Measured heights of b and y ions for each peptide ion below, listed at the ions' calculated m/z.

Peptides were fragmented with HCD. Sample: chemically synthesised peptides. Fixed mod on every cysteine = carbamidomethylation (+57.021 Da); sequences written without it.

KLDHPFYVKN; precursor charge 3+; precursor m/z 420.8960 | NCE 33
133.06, 1000 = y1
242.19, 33 = b2
247.64, 40 = b4++
261.16, 554 = y2
296.17, 12 = b5++
357.21, 80 = b3
360.22, 139 = y3
369.70, 69 = b6++
384.21, 322 = y6++
451.23, 66 = b7++
452.74, 51 = y7++
494.27, 482 = b4
500.77, 27 = b8++
510.25, 41 = y8++
523.29, 199 = y4
566.79, 80 = y9++
591.32, 15 = b5
670.36, 120 = y5
738.39, 43 = b6
767.41, 87 = y6
901.46, 54 = b7
1000.53, 32 = b8

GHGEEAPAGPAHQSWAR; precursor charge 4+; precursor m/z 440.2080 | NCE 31
175.12, 147 = y1
191.08, 16 = b4++
195.09, 305 = b2
246.16, 72 = y2
252.11, 94 = b3
255.60, 16 = b5++
291.12, 40 = b6++
318.16, 25 = y8+++
337.17, 9 = y9+++
339.65, 110 = b7++
381.15, 182 = b4
392.70, 456 = y6++
393.20, 501 = y11+++
428.21, 99 = y7++
432.24, 94 = y3
476.74, 402 = y8++
505.25, 1000 = y9++
510.19, 505 = b5
519.27, 448 = y4
540.77, 884 = y10++
581.23, 811 = b6
589.30, 489 = y11++
647.33, 564 = y5
784.38, 339 = y6
855.42, 168 = y7
952.47, 59 = y8
1009.50, 103 = y9
1080.53, 57 = y10

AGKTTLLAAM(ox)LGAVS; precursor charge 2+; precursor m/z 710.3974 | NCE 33
106.05, 59 = y1
129.07, 61 = b2
205.12, 1000 = y2
257.16, 176 = b3
276.16, 44 = y3
333.18, 53 = y4
343.22, 19 = b7++
358.21, 186 = b4
378.73, 231 = b8++
414.25, 548 = b9++
446.26, 111 = y5
459.26, 194 = b5
487.77, 761 = b10++
572.34, 553 = b6
572.82, 268 = b12++
593.30, 41 = y6
608.34, 95 = b13++
664.33, 39 = y7
685.42, 664 = b7
756.46, 521 = b8
827.50, 591 = b9
961.54, 21 = y10
974.53, 502 = b10
1087.62, 126 = b11
1144.64, 191 = b12
1215.68, 369 = b13

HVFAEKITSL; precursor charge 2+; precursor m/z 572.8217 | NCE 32
110.07, 531 = imm(H)
132.10, 56 = y1
219.13, 166 = y2
237.13, 1000 = b2
320.18, 93 = y3
356.69, 14 = b6++
384.20, 100 = b3
413.23, 70 = b7++
433.27, 13 = y4
454.76, 54 = y8++
455.24, 95 = b4
463.76, 125 = b8++
507.27, 61 = b9++
561.36, 108 = y5
584.28, 245 = b5
712.38, 177 = b6
761.44, 102 = y7
825.46, 122 = b7
908.51, 446 = y8
926.51, 35 = b8
1007.58, 96 = y9

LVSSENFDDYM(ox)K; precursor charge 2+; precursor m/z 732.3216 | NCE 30
147.11, 186 = y1
213.16, 761 = b2
294.15, 149 = y2
300.19, 169 = b3
457.21, 242 = y3
572.24, 177 = y4
687.27, 227 = y5
834.33, 185 = y6
948.38, 294 = y7
1077.42, 158 = y8
1164.45, 234 = y9
1251.48, 1000 = y10
1350.55, 45 = y11

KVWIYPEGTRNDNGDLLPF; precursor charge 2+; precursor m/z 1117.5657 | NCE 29
166.09, 11 = y1
228.17, 55 = b2
263.14, 923 = y2
376.22, 101 = y3
414.25, 111 = b3
527.33, 204 = b4
690.40, 322 = b5
873.42, 304 = b15++
929.96, 414 = b16++
986.50, 1000 = b17++
1035.03, 52 = b18++
1053.52, 63 = y18++
1544.73, 82 = y14

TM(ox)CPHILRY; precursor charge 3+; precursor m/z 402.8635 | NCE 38
182.08, 87 = y1
249.09, 45 = b2
338.18, 130 = y2
351.21, 590 = y5++
399.73, 234 = y6++
451.27, 596 = y3
479.75, 38 = y7++
564.35, 1000 = y4
701.41, 518 = y5
798.46, 686 = y6
958.49, 27 = y7

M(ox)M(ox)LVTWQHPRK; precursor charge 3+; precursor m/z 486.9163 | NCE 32
147.11, 51 = y1
269.17, 131 = y4++
295.08, 283 = b2
303.21, 50 = y2
333.20, 42 = y5++
400.27, 1000 = y3
408.16, 119 = b3
426.24, 252 = y6++
476.76, 757 = y7++
507.23, 87 = b4
526.29, 938 = y8++
537.33, 693 = y4
582.84, 562 = y9++
608.28, 70 = b5
656.35, 86 = y10++
665.38, 406 = y5
851.46, 199 = y6
922.42, 12 = b7
952.51, 276 = y7
1051.58, 39 = y8

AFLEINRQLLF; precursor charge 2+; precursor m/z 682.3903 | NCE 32
166.09, 447 = y1
219.11, 1000 = b2
279.17, 462 = y2
332.20, 290 = b3
422.74, 78 = b7++
461.24, 190 = b4
486.77, 122 = b8++
574.32, 58 = b5
676.41, 135 = y5
790.46, 489 = y6
844.47, 193 = b7
903.54, 659 = y7
972.53, 483 = b8
1032.58, 636 = y8
1085.61, 615 = b9
1145.67, 362 = y9
1198.69, 85 = b10

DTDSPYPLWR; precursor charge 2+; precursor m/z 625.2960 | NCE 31
175.12, 109 = y1
217.08, 251 = b2
332.11, 155 = b3
361.20, 71 = y2
367.70, 21 = y5++
416.23, 122 = y6++
419.14, 114 = b4
459.75, 38 = y7++
474.28, 34 = y3
516.19, 24 = b5
571.34, 676 = y4
679.26, 10 = b6
734.40, 153 = y5
831.45, 1000 = y6
918.48, 265 = y7
1033.51, 229 = y8

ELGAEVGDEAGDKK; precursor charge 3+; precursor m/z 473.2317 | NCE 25
147.11, 197 = y1
243.13, 102 = b2
275.21, 155 = y2
410.20, 352 = y8++
459.73, 438 = y9++
518.29, 78 = y5
524.25, 550 = y10++
559.77, 138 = y11++
588.28, 1000 = y12++
644.82, 96 = y13++
647.34, 94 = y6
656.33, 142 = b7
762.36, 55 = y7
819.38, 252 = y8
918.45, 71 = y9

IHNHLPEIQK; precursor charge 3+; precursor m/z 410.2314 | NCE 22
147.11, 70 = y1
251.15, 76 = b2
251.63, 167 = b4++
275.17, 32 = y2
307.68, 605 = y5++
308.17, 603 = b5++
356.70, 11 = b6++
364.22, 74 = y6++
365.19, 54 = b3
388.26, 73 = y3
421.22, 69 = b7++
432.75, 14 = y7++
477.76, 42 = b8++
489.77, 181 = y8++
502.25, 656 = b4
517.30, 59 = y4
541.79, 38 = b9++
558.30, 310 = y9++
614.35, 1000 = y5
615.34, 440 = b5
727.43, 34 = y6
841.43, 25 = b7
864.49, 8 = y7
954.52, 13 = b8